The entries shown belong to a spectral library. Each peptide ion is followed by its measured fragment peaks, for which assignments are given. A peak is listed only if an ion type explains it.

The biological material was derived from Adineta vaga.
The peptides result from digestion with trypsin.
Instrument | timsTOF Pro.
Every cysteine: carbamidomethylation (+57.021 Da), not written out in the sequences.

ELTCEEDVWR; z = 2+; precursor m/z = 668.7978
833.380 / 100.0 [y6], 704.337 / 68.7 [y5], 993.413 / 66.8 [y7], 1094.456 / 55.6 [y8], 575.293 / 46.0 [y4],
547.737 / 36.9 [y8++], 497.208 / 31.6 [y7++], 815.366 / 29.9 [y6-H2O], 460.268 / 21.7 [y3], 215.141 / 16.7 [a2],
659.790 / 14.3 [precursor-H2O++], 488.206 / 13.8 [y7-H2O++], 361.199 / 12.8 [y2], 534.153 / 9.3 [CEED internal], 538.728 / 8.9 [y8-H2O++],
326.175 / 8.7 [b3-H2O], 419.126 / 8.1 [CEE internal], 488.701 / 7.8 [y7-NH3++], 262.087 / 7.7 [TC internal], 290.080 / 7.5 [CE internal],
243.134 / 7.2 [b2], 976.394 / 7.0 [b8], 344.180 / 6.5 [b3], 859.317 / 6.1 [b7-H2O], 686.320 / 6.0 [y5-H2O],
615.246 / 5.0 [b5-H2O], 604.273 / 4.4 [y9++], 877.320 / 4.3 [b7]
Reliability: almost certain, 99%

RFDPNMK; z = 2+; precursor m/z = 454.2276
419.205 / 100.0 [b3], 630.299 / 73.6 [b5], 602.307 / 33.0 [a5], 489.254 / 26.9 [y4], 733.347 / 23.4 [a6],
516.257 / 20.8 [b4], 402.179 / 14.3 [b3-NH3], 613.275 / 10.5 [b5-NH3], 761.340 / 9.4 [b6], 278.154 / 9.0 [y2],
392.197 / 4.4 [y3], 304.176 / 3.9 [b2], 287.152 / 3.3 [b2-NH3]
Reliability: almost certain, 99%